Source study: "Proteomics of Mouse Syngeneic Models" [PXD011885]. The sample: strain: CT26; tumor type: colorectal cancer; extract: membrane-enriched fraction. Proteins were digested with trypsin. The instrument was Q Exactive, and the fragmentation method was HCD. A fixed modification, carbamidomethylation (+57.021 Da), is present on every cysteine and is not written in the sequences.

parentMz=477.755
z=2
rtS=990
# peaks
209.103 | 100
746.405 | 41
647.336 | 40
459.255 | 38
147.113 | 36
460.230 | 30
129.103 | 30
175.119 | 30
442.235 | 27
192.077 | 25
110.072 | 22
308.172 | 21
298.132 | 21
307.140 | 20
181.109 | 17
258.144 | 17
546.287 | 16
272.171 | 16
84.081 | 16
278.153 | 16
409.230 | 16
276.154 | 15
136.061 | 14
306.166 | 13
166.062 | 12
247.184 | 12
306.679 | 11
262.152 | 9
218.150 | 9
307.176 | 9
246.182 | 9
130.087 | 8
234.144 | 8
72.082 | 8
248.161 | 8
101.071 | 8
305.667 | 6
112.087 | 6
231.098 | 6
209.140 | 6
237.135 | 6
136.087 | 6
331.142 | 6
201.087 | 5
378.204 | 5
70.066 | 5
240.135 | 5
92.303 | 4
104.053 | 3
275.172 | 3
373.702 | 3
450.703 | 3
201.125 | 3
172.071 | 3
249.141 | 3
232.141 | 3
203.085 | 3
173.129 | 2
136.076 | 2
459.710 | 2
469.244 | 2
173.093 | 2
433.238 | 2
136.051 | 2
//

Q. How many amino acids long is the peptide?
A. Residue count: 8.

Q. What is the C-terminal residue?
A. Arginine, symbol R.

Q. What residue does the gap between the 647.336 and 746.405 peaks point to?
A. Measured gap 99.069 versus residue mass 99.068: a match to valine (V).

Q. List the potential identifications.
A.
- AHVTHHPR (99%)

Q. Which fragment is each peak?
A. imm P (70.066), imm V (72.082), imm H (110.072), imm R-NH3 (112.087), internal-VT-CO (173.129), y_1 (175.119), a_2 (181.109), internal-VT (201.125), b_2 (209.103), internal-HV-CO (209.140), internal-HV (237.135), y_2 (272.171), b_3 (308.172), y_6²⁺ (373.702), y_3 (409.230), y_7²⁺ (442.235), precursor-NH3²⁺ (469.244), y_5 (647.336), y_6 (746.405)

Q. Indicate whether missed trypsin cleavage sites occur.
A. No.

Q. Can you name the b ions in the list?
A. b2 and b3.